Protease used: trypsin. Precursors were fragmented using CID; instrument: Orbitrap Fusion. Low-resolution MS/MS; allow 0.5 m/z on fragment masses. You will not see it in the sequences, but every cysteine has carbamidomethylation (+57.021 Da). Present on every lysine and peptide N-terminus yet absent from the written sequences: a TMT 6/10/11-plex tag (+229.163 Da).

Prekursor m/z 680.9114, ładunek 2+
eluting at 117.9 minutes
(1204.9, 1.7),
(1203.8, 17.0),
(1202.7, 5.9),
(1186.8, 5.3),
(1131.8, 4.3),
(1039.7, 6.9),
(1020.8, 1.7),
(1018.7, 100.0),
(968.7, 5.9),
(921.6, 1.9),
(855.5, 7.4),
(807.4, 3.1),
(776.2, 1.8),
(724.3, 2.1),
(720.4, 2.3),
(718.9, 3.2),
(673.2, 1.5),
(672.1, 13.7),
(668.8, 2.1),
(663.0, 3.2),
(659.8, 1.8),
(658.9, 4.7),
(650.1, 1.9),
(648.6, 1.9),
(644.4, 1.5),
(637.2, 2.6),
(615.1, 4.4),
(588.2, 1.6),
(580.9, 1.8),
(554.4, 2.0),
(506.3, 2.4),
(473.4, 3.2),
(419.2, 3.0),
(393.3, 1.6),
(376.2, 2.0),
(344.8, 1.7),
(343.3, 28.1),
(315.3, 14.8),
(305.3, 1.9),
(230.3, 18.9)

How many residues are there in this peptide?
10 residues long.

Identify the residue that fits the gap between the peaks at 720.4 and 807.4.
For a gap of 87.0, the match is serine (S), with residue mass 87.0.

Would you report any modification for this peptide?
The answer is no.

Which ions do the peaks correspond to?
393.3 is y3, 506.3 is y4, 720.4 is y6, 807.4 is y7, 1018.7 is y9, 343.3 is b1, 855.5 is b6, 968.7 is b7, 1039.7 is b8, 1186.8 is b9, 376.2 is y3-NH3, 724.3 is b5-H2O, 315.3 is a1, 672.1 is prec-H2O(2+)

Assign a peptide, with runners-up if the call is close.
{"LPNSTLLAFR": "confident, 99%"}

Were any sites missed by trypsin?
No site was missed.

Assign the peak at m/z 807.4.
Assignment for m/z 807.4: y7, i.e. the last 7 residues (STLLAFR), charge 1+.